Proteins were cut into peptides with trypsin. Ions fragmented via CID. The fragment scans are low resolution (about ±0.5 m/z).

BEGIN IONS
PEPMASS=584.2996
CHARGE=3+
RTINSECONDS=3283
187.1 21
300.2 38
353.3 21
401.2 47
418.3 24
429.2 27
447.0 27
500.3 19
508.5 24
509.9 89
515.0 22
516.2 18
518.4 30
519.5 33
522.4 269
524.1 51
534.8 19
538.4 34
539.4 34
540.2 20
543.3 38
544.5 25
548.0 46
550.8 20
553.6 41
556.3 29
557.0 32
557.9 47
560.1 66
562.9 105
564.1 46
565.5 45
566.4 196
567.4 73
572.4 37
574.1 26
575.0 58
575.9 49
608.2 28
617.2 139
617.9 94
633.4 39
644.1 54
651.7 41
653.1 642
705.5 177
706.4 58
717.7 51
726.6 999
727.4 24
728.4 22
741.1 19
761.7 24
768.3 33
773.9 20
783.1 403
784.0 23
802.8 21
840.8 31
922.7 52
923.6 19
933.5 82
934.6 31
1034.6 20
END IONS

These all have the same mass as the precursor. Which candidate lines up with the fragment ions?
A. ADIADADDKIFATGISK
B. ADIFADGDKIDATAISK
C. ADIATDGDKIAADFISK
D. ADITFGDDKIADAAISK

ADIFADGDKIDATAISK (B). Counting the matched b and y ions gives 12 for A, 18 for B, 8 for C and 12 for D.

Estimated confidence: almost certain
Fragment annotation: 418.3 is y4+, 519.5 is y5+, 705.5 is y7+, 653.1 is y13++, 726.6 is y14++, 783.1 is y15++, 187.1 is b2+, 300.2 is b3+, 518.4 is b5+, 633.4 is b6+, 933.5 is b9+, 429.2 is b4-H2O+, 522.4 is y15+++ or y10-H2O++, 617.2 is y12++ or b12++, 706.4 is y7+ M+1, 934.6 is b9+ M+1